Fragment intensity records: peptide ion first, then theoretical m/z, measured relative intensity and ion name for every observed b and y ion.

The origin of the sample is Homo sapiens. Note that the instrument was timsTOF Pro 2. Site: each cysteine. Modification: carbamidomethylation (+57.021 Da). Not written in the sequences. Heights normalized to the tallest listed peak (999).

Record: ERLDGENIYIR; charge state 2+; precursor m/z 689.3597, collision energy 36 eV
286.151(999) [b2]
807.436(940) [y6]
864.457(212) [y7]
979.484(567) [y8]
1092.568(313) [y9]

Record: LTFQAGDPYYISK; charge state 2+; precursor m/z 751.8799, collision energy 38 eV
215.139(999) [b2]
347.229(678) [y3]
490.266(471) [b4]
510.292(235) [y4]
561.303(285) [b5]
673.356(250) [y5]
733.352(435) [b7]
770.408(835) [y6]
885.435(250) [y7]
942.457(571) [y8]
1013.494(471) [y9]
1141.552(293) [y10]
1288.621(178) [y11]

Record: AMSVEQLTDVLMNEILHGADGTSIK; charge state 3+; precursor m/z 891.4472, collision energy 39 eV
290.117(559) [b3]
505.298(363) [y5]
518.228(475) [b5]
646.286(496) [b6]
743.372(999) [y14^2+]
748.384(224) [y8]
759.371(503) [b7]
799.914(210) [y15^2+]
849.448(496) [y16^2+]
885.442(692) [y9]
906.962(314) [y17^2+]
957.485(349) [y18^2+]
975.445(189) [b9]
998.527(189) [y10]
1014.028(405) [y19^2+]
1074.514(363) [b10]
1078.057(608) [y20^2+]
1142.578(664) [y21^2+]
1235.628(321) [y23^2+]
1240.653(147) [y12]
1485.737(63) [y14]

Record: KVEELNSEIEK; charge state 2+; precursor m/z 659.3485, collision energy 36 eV
276.155(900) [y2]
389.239(900) [y3]
486.256(752) [b4]
518.282(925) [y4]
599.340(259) [b5]
605.314(999) [y5]
713.383(691) [b6]
719.357(863) [y6]
832.441(765) [y7]
929.457(654) [b8]
961.484(271) [y8]
1042.542(728) [b9]
1090.526(789) [y9]
1171.584(493) [b10]
1189.595(259) [y10]

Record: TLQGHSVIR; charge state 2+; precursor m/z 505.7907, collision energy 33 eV
288.203(906) [y2]
387.271(886) [y3]
474.303(474) [y4]
611.362(906) [y5]
668.384(999) [y6]
796.442(773) [y7]
909.526(505) [y8]

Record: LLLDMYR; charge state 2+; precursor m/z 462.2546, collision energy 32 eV
338.182(852) [y2]
469.223(999) [y3]
584.250(513) [y4]
697.334(999) [y5]
810.418(431) [y6]